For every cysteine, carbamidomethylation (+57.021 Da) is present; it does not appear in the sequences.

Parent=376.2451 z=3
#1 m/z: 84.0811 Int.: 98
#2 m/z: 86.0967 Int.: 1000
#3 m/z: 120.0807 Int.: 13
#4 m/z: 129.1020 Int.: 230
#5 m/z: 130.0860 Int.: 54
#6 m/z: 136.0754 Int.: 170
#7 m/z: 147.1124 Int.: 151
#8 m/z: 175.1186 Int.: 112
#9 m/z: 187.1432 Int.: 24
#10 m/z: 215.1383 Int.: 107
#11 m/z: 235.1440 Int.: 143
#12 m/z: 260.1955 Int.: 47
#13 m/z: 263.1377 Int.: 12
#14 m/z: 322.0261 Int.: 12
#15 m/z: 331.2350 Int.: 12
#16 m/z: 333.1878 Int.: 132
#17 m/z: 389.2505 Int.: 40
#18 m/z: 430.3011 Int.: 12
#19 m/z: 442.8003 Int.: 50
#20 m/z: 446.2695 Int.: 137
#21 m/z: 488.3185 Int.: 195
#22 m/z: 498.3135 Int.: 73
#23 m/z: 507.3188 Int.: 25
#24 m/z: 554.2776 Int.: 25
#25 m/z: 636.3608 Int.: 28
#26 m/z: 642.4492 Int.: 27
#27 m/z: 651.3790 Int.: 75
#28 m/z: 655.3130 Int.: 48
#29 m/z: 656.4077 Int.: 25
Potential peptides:
- IEGGKLVVALK (strong)
- IDAGKLVVALK (very weak)
Monoisotopic mass: 1125.7121 Da
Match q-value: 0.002
Protein: Malate synthase G (glcB, Q88QX8)
Position in protein: 195-205
Ion assignments for the leading candidate:
147.1124 → y1
260.1955 → y2
331.2350 → y3
430.3011 → y4
642.4492 → y6
442.8003 → y9 2+
507.3188 → y10 2+
129.1020 → y1-H2O
130.0860 → y1-NH3
498.3135 → y10-H2O 2+
215.1383 → a2
84.0811 → imm K-NH3
86.0967 → imm L/I

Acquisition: Organism: Pseudomonas putida KT2440. Enzyme: trypsin. Spectra were acquired on LTQ Orbitrap XL.